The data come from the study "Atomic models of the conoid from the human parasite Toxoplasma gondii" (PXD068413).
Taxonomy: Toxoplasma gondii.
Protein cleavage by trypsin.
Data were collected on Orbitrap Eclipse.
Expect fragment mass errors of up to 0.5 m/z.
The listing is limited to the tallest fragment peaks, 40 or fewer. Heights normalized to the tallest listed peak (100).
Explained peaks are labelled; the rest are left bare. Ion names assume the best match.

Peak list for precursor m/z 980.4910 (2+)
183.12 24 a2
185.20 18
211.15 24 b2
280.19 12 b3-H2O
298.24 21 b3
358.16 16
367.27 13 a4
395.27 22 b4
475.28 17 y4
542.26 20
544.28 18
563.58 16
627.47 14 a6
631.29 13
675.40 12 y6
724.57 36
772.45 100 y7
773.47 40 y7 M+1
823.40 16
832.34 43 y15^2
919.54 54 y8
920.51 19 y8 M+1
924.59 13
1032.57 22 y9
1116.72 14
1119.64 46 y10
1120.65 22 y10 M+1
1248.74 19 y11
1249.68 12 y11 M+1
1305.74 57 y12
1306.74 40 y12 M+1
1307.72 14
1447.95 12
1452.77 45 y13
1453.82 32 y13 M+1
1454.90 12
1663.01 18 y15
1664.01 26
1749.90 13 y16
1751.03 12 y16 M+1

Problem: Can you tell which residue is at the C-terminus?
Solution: Arginine, i.e. R.

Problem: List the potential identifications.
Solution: LPSPLFGESLFPAEGNER
Assignment confidence: 0.99